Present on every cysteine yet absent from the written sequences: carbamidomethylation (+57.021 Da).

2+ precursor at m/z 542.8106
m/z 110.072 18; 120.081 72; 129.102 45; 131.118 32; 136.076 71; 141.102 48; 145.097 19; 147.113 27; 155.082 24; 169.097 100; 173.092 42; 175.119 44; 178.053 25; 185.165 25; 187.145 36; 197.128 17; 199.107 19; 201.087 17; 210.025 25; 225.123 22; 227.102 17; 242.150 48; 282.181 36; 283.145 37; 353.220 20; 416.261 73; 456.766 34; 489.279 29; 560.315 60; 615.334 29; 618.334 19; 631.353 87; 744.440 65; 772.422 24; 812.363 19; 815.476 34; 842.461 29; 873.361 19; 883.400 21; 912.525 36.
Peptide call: ATPALAASLGGR [near certain, 99%]
Molecular formula: C46H81N15O15
Monoisotopic mass: 1083.6037 Da
Species: Brachypodium distachyon
Observed mass: 1083.607 Da
Ions assigned: 145.097 -> a2; 155.082 -> b2-H2O; 173.092 -> b2; 175.119 -> y1; 242.150 -> a3; 282.181 -> PAL internal; 353.220 -> PALA internal; 456.766 -> y10++; 489.279 -> y5; 560.315 -> y6; 631.353 -> y7; 744.440 -> y8; 815.476 -> y9; 912.525 -> y10

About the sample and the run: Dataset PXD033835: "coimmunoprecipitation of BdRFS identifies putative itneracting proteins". Species: Brachypodium distachyon. Sample conditions: material: leaf; health: healthy; extract: co-immunoprecipitation eluate, in-gel trypsin digest. Cleavage enzyme: trypsin. The mass spectrometer used was Q Exactive HF, with HCD as the fragmentation method.